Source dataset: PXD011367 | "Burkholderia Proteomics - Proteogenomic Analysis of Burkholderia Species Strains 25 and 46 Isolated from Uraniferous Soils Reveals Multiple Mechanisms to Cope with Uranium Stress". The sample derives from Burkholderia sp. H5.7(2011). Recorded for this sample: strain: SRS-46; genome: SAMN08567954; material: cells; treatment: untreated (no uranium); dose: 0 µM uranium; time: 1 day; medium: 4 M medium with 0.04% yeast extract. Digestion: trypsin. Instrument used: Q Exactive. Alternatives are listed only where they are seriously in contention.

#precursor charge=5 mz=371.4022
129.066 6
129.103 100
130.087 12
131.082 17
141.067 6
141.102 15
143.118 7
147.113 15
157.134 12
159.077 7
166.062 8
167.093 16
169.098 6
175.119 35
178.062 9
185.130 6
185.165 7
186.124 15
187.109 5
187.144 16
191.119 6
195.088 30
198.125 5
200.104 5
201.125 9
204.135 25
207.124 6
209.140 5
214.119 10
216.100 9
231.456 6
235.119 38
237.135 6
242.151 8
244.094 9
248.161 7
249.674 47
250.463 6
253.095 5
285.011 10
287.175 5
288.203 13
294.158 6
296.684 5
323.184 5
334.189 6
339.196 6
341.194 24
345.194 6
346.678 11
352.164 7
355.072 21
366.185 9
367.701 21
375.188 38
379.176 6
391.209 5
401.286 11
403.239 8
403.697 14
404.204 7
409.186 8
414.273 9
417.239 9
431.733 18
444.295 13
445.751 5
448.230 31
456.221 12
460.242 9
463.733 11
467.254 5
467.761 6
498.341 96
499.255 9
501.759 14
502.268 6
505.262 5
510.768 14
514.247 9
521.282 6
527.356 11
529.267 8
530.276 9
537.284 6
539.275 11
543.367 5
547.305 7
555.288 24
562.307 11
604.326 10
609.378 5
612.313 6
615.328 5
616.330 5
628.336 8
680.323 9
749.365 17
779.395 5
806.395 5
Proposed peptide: (+57.02)-TKPHVNVGTIGHVDHGK (leaning, 65%) or TKPH(+57.02)VNVGTIGHVDHGK (doubtful, 15%)
The site of the modification is ambiguous.
Assigned peaks for the first candidate:
147.113: y1
204.135: y2
341.194: y3
456.221: y4
555.288: y5
346.678: y6(2+)
231.456: y6(3+)
749.365: y7
375.188: y7(2+)
250.463: y7(3+)
431.733: y8(2+)
510.768: y10(2+)
159.077: b1
287.175: b2
521.282: b4
367.701: b6(2+)
417.239: b7(2+)
445.751: b8(2+)
129.103: y1-H2O
130.087: y1-NH3
186.124: y2-H2O
187.109: y2-NH3
323.184: y3-H2O
537.284: y5-H2O
366.185: y7-H2O(2+)
501.759: y10-H2O(2+)
131.082: a1
294.158: int GHV
334.189: int PHV
352.164: int HVD
409.186: int GHVD
448.230: int PHVN
604.326: int PHVNVG